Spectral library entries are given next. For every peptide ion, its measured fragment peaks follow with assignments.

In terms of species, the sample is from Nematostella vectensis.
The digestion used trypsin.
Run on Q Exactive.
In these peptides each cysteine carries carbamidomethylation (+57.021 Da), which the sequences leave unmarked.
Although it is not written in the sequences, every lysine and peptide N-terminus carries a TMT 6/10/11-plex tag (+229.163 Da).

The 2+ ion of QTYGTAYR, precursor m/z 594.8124
101.071: 5 <immonium Q> / 110.071: 10 / 112.087: 17 <immonium R-NH3> / 115.086: 9 / 116.070: 12 / 133.042: 23 / 136.075: 85 <immonium Y> / 139.086: 5
157.107: 6 <y1-H2O> / 158.092: 38 <y1-NH3> / 167.080: 5 / 175.118: 100 <y1> / 176.159: 22 / 185.091: 6 / 188.159: 17 / 206.091: 9
230.169: 95 <cleaved tag> / 247.195: 5 / 273.211: 6 / 317.201: 6 / 318.121: 14 / 321.154: 20 <y2-NH3> / 330.232: 16 <a1> / 338.180: 6 <y2>
358.227: 28 <b1> / 376.274: 5 / 381.701: 5 / 392.190: 6 <y3-NH3> / 431.243: 11 / 459.274: 17 <b2> / 502.315: 5 / 502.736: 7
523.277: 5 / 530.310: 16 / 549.272: 10 <y5-H2O> / 562.756: 6 / 563.380: 25 / 567.285: 8 <y5> / 572.797: 20 / 586.260: 5
599.330: 8 / 622.338: 13 <b3> / 626.358: 19 / 679.357: 18 <b4> / 690.340: 16 / 730.346: 11 <y6> / 736.375: 8 / 752.411: 9 <a5>
762.392: 13 <b5-H2O> / 774.359: 5 / 780.405: 36 <b5> / 823.446: 8 <a6> / 826.409: 5 / 831.394: 28 <y7> / 833.431: 7 <b6-H2O> / 851.440: 26 <b6>
854.406: 7 / 959.366: 8 / 959.470: 9 / 986.447: 11 / 1013.481: 8 / 1030.409: 33 / 1030.488: 52 / 1170.607: 10
Match confidence: very high, 99%

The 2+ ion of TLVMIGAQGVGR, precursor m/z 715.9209
101.071: 6 <immonium Q> / 110.071: 26 / 112.087: 13 <immonium R-NH3> / 115.086: 4 / 116.070: 4 / 120.080: 8 / 136.075: 9 / 140.046: 3
158.091: 12 <y1-NH3> / 158.135: 5 / 175.118: 37 <y1> / 175.156: 3 / 176.159: 23 / 188.159: 13 / 200.102: 3 <AQ internal> / 215.113: 12 <y2-NH3>
230.169: 100 <cleaved tag> / 232.139: 6 <y2> / 248.179: 19 / 257.123: 4 <GAQ internal> / 282.228: 3 / 287.190: 9 / 303.221: 15 <a1> / 313.206: 4
314.144: 4 <GAQG internal> / 331.216: 34 <b1> / 343.253: 6 / 371.203: 4 <y4-NH3> / 372.279: 4 / 376.274: 12 / 388.229: 4 <y4> / 400.274: 4
416.306: 7 <a2> / 423.262: 6 / 426.290: 4 <b2-H2O> / 444.299: 29 <b2> / 493.773: 3 / 499.262: 4 <y5-NH3> / 515.373: 3 <a3> / 543.367: 24 <b3>
587.325: 3 <y6> / 644.344: 12 <y7> / 674.407: 23 <b4> / 694.407: 8 / 707.415: 14 / 728.393: 3 / 757.425: 8 <y8> / 787.493: 8 <b5>
844.514: 6 <b6> / 888.465: 14 <y9> / 915.551: 4 <b7> / 987.536: 7 <y10> / 988.537: 17 / 1044.613: 5 / 1100.620: 8 <y11> / 1100.632: 4 <b9>
1101.623: 26 / 1202.669: 20 / 1229.681: 5 / 1238.664: 3 / 1255.685: 3 / 1256.678: 10 / 1272.692: 5 / 1273.704: 46
Match confidence: very high, 99%